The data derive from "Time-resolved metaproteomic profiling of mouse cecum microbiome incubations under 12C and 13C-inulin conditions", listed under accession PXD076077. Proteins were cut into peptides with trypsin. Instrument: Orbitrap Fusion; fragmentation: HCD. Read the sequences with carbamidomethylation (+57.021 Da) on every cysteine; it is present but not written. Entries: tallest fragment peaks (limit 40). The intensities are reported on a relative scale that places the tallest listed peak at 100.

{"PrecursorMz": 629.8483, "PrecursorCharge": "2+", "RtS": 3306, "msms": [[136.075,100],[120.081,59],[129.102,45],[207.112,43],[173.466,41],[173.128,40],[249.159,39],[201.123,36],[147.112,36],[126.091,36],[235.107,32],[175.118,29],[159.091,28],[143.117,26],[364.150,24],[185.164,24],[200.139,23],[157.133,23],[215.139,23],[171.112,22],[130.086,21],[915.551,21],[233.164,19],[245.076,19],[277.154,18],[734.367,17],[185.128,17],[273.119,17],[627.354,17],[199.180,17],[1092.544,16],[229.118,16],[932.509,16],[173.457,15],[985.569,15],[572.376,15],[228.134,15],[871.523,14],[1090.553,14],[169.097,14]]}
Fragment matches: {"y1 +K": 147.112, "y5": 572.376, "y8 +TEI": 915.551, "b2 +ED": 245.076, "y1-18": 129.102, "y1-17": 130.086}
Best hit: EDVTEIVLNVK (0.90)
PTMs: none | Molecular formula: C55H95N13O20 | Precursor mass error: +0.3 ppm | Matched intensity: 15% | Bond coverage: 4 of 10 | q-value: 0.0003 | Precursor neutral mass: 1257.682 Da | Stretches of unproven order: E1-D2, T4-I6, V7-V10